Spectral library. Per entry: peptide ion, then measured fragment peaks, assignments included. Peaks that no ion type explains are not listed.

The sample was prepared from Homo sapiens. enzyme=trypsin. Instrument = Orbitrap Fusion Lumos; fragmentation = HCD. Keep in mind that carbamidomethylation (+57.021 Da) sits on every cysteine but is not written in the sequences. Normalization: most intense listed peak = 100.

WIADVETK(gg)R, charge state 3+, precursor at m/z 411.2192
159.091	83	Imm-W
175.119	63	y1
272.176	94	a2
300.166	20	b2
417.254	23	y2
518.305	100	y3
629.340	37	y4-H2O
647.348	77	y4
746.421	24	y5
861.441	19	y6
932.477	19	y7
Probability correct: 99%

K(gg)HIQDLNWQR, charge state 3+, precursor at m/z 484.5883
159.090	18	Imm-W
175.118	43	y1
286.147	17	y2-NH3
303.178	33	y2
380.211	20	b2
489.259	78	y3
586.272	31	y4-NH3
603.300	100	y4
716.393	23	y5
736.380	46	b5
959.457	31	y7
Probability correct: 99%

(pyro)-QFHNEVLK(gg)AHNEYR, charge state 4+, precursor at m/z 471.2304
175.119	43	y1
338.184	32	y2
510.209	53	b4
572.803	31	y8(2+)
581.267	38	y4
639.255	100	b5
718.324	47	y5
738.331	36	b6
789.367	65	y6
Probability correct: 99%

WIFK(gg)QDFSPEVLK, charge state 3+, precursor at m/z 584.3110
147.112	13	y1
159.091	38	Imm-W
227.102	18	int. PE
260.198	15	y2
272.175	100	a2
293.183	12	y5(2+)
300.170	28	b2
314.134	7	int. SPE
326.172	16	int. PEV
359.265	8	y3
390.213	12	int. FK(gg)
633.301	12	int. FK(gg)QD
652.848	16	y10(2+)
653.346	16	y10(2+) 13C
672.393	53	y6
726.379	21	y11(2+)
819.457	34	y7
915.440	10	b6-NH3
934.488	38	y8
1045.514	19	y9-NH3
1062.544	29	y9
Probability correct: 99%